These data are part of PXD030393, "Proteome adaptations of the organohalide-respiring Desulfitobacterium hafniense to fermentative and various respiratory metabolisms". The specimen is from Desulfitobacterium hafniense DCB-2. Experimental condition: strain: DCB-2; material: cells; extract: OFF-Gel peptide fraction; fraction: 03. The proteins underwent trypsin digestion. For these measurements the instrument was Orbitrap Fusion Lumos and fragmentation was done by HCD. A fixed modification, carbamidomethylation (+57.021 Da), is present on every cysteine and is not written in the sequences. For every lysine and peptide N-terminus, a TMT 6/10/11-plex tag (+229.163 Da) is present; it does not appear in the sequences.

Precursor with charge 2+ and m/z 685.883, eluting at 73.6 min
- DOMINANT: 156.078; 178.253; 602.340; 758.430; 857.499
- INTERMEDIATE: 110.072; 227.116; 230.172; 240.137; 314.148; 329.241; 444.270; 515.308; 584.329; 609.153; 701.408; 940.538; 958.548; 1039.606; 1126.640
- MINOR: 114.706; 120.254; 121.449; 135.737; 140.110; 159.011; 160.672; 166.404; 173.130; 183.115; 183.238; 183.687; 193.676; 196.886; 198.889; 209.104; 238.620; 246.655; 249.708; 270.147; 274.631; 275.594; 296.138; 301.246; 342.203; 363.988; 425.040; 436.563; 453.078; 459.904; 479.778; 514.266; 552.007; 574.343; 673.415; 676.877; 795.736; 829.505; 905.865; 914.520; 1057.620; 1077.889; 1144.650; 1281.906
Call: VDASVGVTVSAH
Conf.: 99%
Modified residues: only the fixed ones
Elemental formula: C56[13C]4H100N15[15N]O20
Matched intensity: 72%
Bond coverage: 11 of 11
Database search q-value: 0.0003
Source protein: Acyl-CoA dehydrogenase domain protein (Dhaf_2863, B8FXG7)
Position in protein: 79-90
Precursor neutral mass: 1369.751 Da
Termini: one end was not made by the enzyme
Order not shown by the fragments: none
Identified fragments: 156.078 -> y1+; 227.116 -> y2+; 314.148 -> y3+; 514.266 -> y5+; 329.241 -> b1+; 444.270 -> b2+; 515.308 -> b3+; 602.340 -> b4+; 701.408 -> b5+; 758.430 -> b6+; 857.499 -> b7+; 958.548 -> b8+; 1057.620 -> b9+; 1144.650 -> b10+; 209.104 -> y2-H2O+; 296.138 -> y3-H2O+; 584.329 -> b4-H2O+; 940.538 -> b8-H2O+; 1039.606 -> b9-H2O+; 1126.640 -> b10-H2O+; 301.246 -> a1+; 574.343 -> a4+; 673.415 -> a5+; 829.505 -> a7+; 676.877 -> precursor-H2O++; 110.072 -> imm(H); 230.172 -> tag ion